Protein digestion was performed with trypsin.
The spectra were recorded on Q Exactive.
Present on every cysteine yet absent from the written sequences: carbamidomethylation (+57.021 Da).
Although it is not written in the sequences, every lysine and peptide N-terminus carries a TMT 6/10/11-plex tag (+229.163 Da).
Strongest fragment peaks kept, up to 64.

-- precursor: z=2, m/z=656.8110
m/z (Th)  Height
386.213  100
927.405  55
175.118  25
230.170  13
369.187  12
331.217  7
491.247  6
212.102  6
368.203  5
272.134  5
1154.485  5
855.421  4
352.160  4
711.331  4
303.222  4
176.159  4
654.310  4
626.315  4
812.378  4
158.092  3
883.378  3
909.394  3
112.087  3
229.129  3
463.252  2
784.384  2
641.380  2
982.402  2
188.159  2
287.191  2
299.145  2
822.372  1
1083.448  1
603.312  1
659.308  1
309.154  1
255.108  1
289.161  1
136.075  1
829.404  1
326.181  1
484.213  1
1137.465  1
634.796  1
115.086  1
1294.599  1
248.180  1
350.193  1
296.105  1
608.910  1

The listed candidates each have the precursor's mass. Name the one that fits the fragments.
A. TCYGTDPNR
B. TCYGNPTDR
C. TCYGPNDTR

A - TCYGTDPNR. Matched b and y ion counts: 12 for A, 8 for B and 8 for C.

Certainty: 0.99
Labelled peaks:
Imm-R-NH3 112.09
Imm-Y 136.08
y1-NH3 158.09
y1 175.12
internal PN 212.10
cleaved tag 230.17
y2-NH3 272.13
y2 289.16
a1 303.22
b1 331.22
y3-H2O 368.20
y3-NH3 369.19
y3 386.21
a2 463.25
y4-NH3 484.21
b2 491.25
a3 626.32
b3 654.31
y6 659.31
b4 711.33
a5 784.38
b5 812.38
y7 822.37
b6-H2O 909.39
b6 927.41
y8 982.40